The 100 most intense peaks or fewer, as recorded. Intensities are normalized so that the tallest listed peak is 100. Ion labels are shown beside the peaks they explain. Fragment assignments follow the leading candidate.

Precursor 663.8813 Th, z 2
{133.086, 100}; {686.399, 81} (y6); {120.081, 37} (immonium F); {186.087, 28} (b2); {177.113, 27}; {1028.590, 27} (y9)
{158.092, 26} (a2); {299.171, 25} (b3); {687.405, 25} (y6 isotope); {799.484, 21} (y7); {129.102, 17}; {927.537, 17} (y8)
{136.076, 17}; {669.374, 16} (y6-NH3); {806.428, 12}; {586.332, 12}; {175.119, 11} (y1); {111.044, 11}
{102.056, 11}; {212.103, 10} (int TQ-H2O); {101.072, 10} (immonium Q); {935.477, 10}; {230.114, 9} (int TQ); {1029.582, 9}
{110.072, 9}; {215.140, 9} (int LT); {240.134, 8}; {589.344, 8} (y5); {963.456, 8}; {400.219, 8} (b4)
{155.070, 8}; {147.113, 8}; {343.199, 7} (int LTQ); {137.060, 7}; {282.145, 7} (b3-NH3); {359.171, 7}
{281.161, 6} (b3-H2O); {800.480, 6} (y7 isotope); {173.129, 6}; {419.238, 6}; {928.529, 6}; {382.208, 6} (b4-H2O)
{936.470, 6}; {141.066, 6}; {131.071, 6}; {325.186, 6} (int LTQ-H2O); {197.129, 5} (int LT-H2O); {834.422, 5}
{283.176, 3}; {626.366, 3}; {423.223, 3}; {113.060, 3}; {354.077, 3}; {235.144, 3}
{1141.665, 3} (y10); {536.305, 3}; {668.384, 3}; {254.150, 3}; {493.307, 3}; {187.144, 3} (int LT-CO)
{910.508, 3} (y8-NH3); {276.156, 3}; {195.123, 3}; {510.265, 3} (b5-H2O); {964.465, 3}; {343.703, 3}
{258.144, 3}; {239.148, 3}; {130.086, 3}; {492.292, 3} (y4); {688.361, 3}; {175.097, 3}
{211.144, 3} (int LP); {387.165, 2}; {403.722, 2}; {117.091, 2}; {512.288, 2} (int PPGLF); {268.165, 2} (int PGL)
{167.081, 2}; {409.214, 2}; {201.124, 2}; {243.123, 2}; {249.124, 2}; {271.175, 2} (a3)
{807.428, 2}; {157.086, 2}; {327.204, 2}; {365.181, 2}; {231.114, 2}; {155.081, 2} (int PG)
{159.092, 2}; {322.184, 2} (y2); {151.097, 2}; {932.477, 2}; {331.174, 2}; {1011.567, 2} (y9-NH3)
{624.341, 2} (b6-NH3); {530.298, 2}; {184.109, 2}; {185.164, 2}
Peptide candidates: {"NALTQLPPGLFR": 0.99}
Modified residues: none; Chemical formula: C61H99N17O16; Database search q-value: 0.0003; Precursor neutral mass: 1325.748 Da

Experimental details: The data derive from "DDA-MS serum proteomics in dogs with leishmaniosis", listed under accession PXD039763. The biological source of the sample is Canis lupus familiaris. Conditions of this sample: material: serum; extract: SCX elution 100 mM NH4HCO3. The peptides come from proteins digested with trypsin. Measurements were performed with Q Exactive as the instrument.